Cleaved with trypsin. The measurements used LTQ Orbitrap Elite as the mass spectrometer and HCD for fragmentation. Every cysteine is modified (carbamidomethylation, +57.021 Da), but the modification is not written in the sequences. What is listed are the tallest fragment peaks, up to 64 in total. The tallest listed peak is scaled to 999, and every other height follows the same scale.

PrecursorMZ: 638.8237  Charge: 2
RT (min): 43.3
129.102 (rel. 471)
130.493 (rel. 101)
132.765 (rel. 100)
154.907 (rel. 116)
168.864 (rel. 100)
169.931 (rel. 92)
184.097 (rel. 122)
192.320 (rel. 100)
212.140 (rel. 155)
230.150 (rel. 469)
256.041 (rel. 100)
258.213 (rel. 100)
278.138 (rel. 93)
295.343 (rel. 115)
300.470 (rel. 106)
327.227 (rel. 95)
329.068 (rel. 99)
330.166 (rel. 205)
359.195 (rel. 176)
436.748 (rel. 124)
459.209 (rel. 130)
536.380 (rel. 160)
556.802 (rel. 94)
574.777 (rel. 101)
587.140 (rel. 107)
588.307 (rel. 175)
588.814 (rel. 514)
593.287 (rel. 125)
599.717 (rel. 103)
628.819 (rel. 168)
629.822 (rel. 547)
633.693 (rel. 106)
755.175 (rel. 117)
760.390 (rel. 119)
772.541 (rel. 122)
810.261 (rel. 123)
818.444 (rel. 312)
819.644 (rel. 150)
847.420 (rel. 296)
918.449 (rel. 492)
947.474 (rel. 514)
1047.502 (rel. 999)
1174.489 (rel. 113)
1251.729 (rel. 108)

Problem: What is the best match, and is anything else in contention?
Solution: TKEASELK(succ)DR
Reliability: very high
Not ruled out: n/a

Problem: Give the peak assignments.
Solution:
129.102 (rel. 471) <none>
130.493 (rel. 101) <none>
132.765 (rel. 100) <none>
154.907 (rel. 116) <none>
168.864 (rel. 100) <none>
169.931 (rel. 92) <none>
184.097 (rel. 122) <none>
192.320 (rel. 100) <none>
212.140 (rel. 155) <b_2-H2O>
230.150 (rel. 469) <b_2>
256.041 (rel. 100) <none>
258.213 (rel. 100) <none>
278.138 (rel. 93) <none>
295.343 (rel. 115) <none>
300.470 (rel. 106) <none>
327.227 (rel. 95) <none>
329.068 (rel. 99) <none>
330.166 (rel. 205) <int(SEL)>
359.195 (rel. 176) <b_3>
436.748 (rel. 124) <none>
459.209 (rel. 130) <none>
536.380 (rel. 160) <none>
556.802 (rel. 94) <none>
574.777 (rel. 101) <none>
587.140 (rel. 107) <none>
588.307 (rel. 175) <y_9^2>
588.814 (rel. 514) <none>
593.287 (rel. 125) <none>
599.717 (rel. 103) <none>
628.819 (rel. 168) <none>
629.822 (rel. 547) <precursor-H2O^2>
633.693 (rel. 106) <none>
755.175 (rel. 117) <none>
760.390 (rel. 119) <y_5>
772.541 (rel. 122) <none>
810.261 (rel. 123) <none>
818.444 (rel. 312) <none>
819.644 (rel. 150) <none>
847.420 (rel. 296) <y_6>
918.449 (rel. 492) <y_7>
947.474 (rel. 514) <none>
1047.502 (rel. 999) <y_8>
1174.489 (rel. 113) <none>
1251.729 (rel. 108) <none>

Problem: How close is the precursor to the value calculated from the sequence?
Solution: The expected m/z is 638.8226, making the error +1.7 ppm.

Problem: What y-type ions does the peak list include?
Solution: y5, y6, y7, y8 and y9.

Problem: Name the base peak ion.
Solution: The m/z 1047.502 peak is y_8, meaning the last 8 residues (EASELKDR), charge 1+.

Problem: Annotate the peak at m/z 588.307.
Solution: The ion at m/z 588.307 is y_9^2, corresponding to the last 9 residues (KEASELKDR), charge 2+.